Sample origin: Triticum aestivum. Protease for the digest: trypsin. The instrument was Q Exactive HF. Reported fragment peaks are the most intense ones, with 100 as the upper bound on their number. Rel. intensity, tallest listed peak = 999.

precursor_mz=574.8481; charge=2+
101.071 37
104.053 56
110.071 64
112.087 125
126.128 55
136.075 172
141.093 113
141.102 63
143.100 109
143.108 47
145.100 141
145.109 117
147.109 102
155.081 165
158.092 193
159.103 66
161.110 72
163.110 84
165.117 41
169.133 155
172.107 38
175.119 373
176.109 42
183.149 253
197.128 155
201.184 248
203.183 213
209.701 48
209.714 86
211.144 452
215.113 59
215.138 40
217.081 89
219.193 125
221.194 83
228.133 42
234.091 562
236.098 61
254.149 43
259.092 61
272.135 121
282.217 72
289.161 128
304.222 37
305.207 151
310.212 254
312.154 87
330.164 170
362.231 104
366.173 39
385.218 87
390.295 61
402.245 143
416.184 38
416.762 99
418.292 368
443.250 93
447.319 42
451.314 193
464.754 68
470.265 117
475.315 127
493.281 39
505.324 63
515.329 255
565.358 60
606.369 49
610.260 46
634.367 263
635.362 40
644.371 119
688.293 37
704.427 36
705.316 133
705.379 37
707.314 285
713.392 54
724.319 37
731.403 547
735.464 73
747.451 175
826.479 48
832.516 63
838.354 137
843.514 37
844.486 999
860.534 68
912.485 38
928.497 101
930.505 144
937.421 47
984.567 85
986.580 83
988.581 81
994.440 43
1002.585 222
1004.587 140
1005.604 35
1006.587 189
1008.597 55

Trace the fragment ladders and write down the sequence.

For the precursor at m/z 574.8481 in charge state 2+, the neutral mass is 1147.682 Da.

y series, C-terminal residue first, counted from water plus a proton (19.018):
y1 175.119: +156.101 = R
y? 289.161: +114.042 = possibly N, or G + G
y? 402.245: +113.084 = L/I
y? 515.329: +113.084 = L/I
y? 644.371: +129.042 = E
y? 731.403: +87.032 = S
What is left from the last y ion to MH+: 417.29 = L/I with the terminal +304.21

Reading the b ions from the N-terminus, with a proton (1.007) as the start:
b1 418.292: +417.285 = L/I with the terminal +304.21
b2 505.324: +87.032 = S
b3 634.367: +129.043 = E
b4 747.451: +113.084 = L/I
b5 860.534: +113.083 = L/I
The last b ion falls 270.14 short of MH+ minus water, which corresponds to a gap consistent with N + R

Partial sequence: (+304.21)-LSELL(114.042 Da)R. L stands for leucine or isoleucine, which have the same mass.

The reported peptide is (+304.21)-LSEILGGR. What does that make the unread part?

The gap of 114.042 is GG, calculated 114.043.
Peptide mass: 1147.687 Da (calculated).

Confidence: secure, 99%
Assignments:
- y7, 731.40
- y1, 175.12
- b1, 418.29
- b3, 634.37
- y5, 515.33
- y1-NH3, 158.09
- b4, 747.45
- int. SEI, 330.16
- y4, 402.25
- y3, 289.16
- immonium R-NH3, 112.09
- y3-NH3, 272.14
- y6, 644.37
- int. SEIL, 443.25
- int. SEI-H2O, 312.15
- y4-NH3, 385.22
- b5, 860.53
- b2, 505.32
- y2-NH3, 215.11
- y7-H2O, 713.39
- a3, 606.37
- int. LGG, 228.13